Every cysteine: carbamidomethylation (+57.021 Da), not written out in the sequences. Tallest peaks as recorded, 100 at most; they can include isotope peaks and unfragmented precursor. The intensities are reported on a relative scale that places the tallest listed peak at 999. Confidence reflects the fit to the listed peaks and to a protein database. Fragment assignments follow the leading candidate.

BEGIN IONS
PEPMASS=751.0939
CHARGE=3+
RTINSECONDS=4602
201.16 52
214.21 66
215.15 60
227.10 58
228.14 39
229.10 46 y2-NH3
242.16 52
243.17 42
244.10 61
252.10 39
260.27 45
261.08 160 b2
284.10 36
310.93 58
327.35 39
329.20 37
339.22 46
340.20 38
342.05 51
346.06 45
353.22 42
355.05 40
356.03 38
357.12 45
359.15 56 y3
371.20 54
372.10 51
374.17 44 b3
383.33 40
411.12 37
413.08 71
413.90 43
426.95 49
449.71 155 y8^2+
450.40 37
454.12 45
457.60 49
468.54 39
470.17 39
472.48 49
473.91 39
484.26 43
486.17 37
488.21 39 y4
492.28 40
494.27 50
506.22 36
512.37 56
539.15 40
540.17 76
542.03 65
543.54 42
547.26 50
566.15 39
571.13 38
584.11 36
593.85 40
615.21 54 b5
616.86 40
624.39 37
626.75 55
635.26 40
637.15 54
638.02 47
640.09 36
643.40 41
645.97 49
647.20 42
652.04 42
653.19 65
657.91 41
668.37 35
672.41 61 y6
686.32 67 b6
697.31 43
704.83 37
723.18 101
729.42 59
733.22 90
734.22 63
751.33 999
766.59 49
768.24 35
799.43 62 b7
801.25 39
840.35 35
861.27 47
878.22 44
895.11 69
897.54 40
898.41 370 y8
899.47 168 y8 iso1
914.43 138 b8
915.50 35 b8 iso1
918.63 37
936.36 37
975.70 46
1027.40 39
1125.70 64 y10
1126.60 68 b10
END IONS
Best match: MELQLALDLVNIPEAIELVK (0.99)
Chemical formula: C102H175N23O31S; Precursor error: +2.4 ppm; Explained intensity: 25%; Bonds covered: 11 of 19; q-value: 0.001; Protein: 3-hexulose-6-phosphate synthase (hxlA, P42405); Protein's organism: Bacillus subtilis; Neutral mass: 2250.260 Da; Order taken from the database: M1-E2, Q4-L5, L9-V10, N11-I12, P13-E14, A15-I16, L18-K20

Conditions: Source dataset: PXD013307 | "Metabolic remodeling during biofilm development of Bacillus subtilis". The biological source of the sample is Bacillus subtilis subsp. subtilis NCIB 3610 = ATCC 6051 = DSM 10. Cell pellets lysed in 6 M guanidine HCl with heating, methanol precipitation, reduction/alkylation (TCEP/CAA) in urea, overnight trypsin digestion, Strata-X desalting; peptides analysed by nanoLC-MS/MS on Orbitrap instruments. Experimental condition: strain: NCIB 3610; material: pellicle biofilm cells; time: 28 h. Protease used: trypsin. For these spectra the fragmentation method was HCD. MS2 resolution: low (0.5 m/z tolerance).